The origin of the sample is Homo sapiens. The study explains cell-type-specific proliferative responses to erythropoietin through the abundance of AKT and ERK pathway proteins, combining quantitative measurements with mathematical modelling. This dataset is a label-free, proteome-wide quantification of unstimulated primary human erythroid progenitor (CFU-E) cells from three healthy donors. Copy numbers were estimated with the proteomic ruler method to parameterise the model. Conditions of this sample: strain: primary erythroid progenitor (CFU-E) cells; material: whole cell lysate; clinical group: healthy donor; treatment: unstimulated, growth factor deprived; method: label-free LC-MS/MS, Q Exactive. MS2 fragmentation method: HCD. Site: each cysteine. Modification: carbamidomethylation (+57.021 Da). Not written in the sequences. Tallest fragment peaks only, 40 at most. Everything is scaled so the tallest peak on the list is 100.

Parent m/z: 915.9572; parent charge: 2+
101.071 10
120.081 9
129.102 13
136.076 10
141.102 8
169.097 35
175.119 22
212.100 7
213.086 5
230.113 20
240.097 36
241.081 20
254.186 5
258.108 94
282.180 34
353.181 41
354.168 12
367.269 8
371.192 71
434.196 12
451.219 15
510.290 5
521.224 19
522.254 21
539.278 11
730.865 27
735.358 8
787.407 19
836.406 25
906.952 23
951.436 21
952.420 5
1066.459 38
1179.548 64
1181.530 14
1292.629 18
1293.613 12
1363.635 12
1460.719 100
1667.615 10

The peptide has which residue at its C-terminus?
Arginine, R.

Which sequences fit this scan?
QELPAILDDTTLSGSDR
Est. probability: 99%

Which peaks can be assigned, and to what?
a(1) 101.07
int(PA-CO) 141.10
int(PA) 169.10
y(1) 175.12
a(2) 230.11
b(2)-H2O 240.10
b(2)-NH3 241.08
b(2) 258.11
int(LPA) 282.18
b(3)-H2O 353.18
b(3)-NH3 354.17
b(3) 371.19
y(4) 434.20
b(4)-NH3 451.22
int(PAILD) 510.29
y(5) 521.22
b(5)-NH3 522.25
b(5) 539.28
y(14)++ 730.87
y(7) 735.36
y(15)++ 787.41
y(8) 836.41
prec-H2O++ 906.95
y(9) 951.44
y(10) 1066.46
y(11) 1179.55
y(12) 1292.63
y(14) 1460.72

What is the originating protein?
Condensin complex subunit 1 (NCAPD2, Q15021), residues 94 to 110.